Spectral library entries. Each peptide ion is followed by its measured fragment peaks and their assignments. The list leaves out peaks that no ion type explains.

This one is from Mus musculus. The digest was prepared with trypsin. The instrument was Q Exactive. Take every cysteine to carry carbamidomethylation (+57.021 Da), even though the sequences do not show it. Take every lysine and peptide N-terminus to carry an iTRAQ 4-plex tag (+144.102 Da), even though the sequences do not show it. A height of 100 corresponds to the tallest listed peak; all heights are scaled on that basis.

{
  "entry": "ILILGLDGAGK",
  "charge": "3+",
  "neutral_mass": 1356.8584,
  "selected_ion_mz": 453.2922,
  "peak_mz": [348.236,371.277,484.362,476.295,654.467,291.215,591.322,258.193,419.273,456.366,145.108,143.118,597.446,573.312,173.056,171.113,286.140,230.197,145.061,229.118],
  "rel_int": [100,67,66,45,35,31,23,21,21,21,18,15,15,10,10,8,6,6,5,5],
  "label": ["y2","b2","b3","y4","b5","y1","y5","b1","y3","a3","whole tag","internal-LG-28","b4","y5-18","internal-DG","internal-LG","internal-GLD","a1","internal-DG-28","internal-LD"]
}
ID confidence: 0.99

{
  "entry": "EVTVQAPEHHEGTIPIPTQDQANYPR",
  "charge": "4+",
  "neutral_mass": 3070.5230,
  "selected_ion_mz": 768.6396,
  "peak_mz": [771.378,1189.559,748.375,863.400,474.268,573.336,145.109,701.402,272.172,991.461,1092.505,620.309,555.325,274.152,456.257,110.071,373.220,255.145,175.119,729.860,827.919,549.277,650.326],
  "rel_int": [100,83,67,50,46,45,44,43,40,38,36,36,36,35,31,25,24,24,23,22,21,21,19],
  "label": ["b13-18(2+)","y10","y6","y7","b3","b4","whole tag","b5","y2","y8","y9","y5","b4-18","b1","b3-18","immonium H","b2","y2-17","y1","b12(2+)","b14-18(2+)","y4","y23(4+)"]
}
ID confidence: 0.99

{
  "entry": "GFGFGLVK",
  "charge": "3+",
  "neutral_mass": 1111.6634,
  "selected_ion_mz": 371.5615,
  "peak_mz": [291.215,390.283,406.221,525.294,120.081,610.311,553.289,202.130,349.199,321.204,143.118,174.135,145.108,582.316,378.226,503.368,560.389,274.188,171.113],
  "rel_int": [100,65,64,40,40,26,21,20,19,17,10,7,5,5,4,3,3,2,1],
  "label": ["y1","y2","b3","a4","immonium F","b5","b4","b1","b2","a2","internal-GL-28","a1","whole tag","a5","a3","y3","y4","y1-17","internal-GL"]
}
ID confidence: 0.99

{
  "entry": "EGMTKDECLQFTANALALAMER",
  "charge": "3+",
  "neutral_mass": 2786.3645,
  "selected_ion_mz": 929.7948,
  "peak_mz": [475.746,175.119,620.281,145.109,740.856,540.269,1059.560,274.152,246.157,950.484,1160.613,120.081,874.482,690.359,988.525,803.443,676.825,1308.685,1307.675,619.325,506.236,1079.529,256.166],
  "rel_int": [100,98,74,65,58,45,43,37,37,36,34,33,32,31,31,31,29,26,24,24,22,20,20],
  "label": ["b6(2+)","y1","b8(2+)","whole tag","b10(2+)","b7(2+)","y10","b1","a1","b6","y11","immonium F","y8","y6","y9","y7","b9(2+)","y12 isotope","y12","y5","y4","b7","internal-ALA"]
}
ID confidence: 0.99

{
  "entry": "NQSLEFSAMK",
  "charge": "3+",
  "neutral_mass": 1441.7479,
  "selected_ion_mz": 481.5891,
  "peak_mz": [120.081,422.255,291.215,716.370,474.243,493.292,580.325,456.232,587.327,569.316,387.210,259.152,727.393,559.332,131.081,145.109,217.097,102.055,688.375,207.113,446.248,159.076,932.459,863.439,562.314,235.108],
  "rel_int": [100,96,87,80,58,53,52,45,38,32,26,16,15,12,12,11,10,10,10,9,8,7,7,6,5,5],
  "label": ["immonium F","y2","y1","b5","b3","y3","y4","b3-18","b4","b4-18","b2","b1","y5","a4","internal-SA-28","whole tag","internal-FS-18","immonium E","a5","internal-FS-28","a3","internal-SA","b7-18","b6","y4-18","internal-FS"]
}
ID confidence: 0.99